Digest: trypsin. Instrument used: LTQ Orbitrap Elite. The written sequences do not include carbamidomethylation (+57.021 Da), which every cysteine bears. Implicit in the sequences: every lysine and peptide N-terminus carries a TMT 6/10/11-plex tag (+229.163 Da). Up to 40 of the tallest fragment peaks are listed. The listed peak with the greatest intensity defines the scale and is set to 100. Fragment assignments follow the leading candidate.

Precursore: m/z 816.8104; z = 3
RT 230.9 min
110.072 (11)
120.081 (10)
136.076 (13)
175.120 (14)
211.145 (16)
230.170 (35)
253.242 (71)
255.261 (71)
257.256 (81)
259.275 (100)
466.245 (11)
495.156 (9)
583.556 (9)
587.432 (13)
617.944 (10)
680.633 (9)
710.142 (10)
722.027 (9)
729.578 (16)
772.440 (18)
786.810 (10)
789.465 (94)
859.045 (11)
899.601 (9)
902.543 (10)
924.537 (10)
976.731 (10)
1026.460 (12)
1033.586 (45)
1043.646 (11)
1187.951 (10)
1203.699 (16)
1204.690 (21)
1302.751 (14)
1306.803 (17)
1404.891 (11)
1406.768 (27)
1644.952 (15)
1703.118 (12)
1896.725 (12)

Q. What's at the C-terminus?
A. Residue: arginine (R).

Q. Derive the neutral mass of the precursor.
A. The m/z less the proton mass (1.00728), all multiplied by 3, is 2447.409 Da.

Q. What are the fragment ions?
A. 136.08 [imm. Y], 175.12 [y1], 230.17 [whole tag], 466.25 [y3], 587.43 [b1], 772.44 [y6-NH3], 789.47 [y6], 902.54 [y7], 1033.59 [y8], 1043.65 [b5], 1203.70 [y10], 1302.75 [b8]

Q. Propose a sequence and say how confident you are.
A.
- KILDDAMGIMLPLIYQR | 99%

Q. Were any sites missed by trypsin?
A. 1, on the C-terminal side of K1.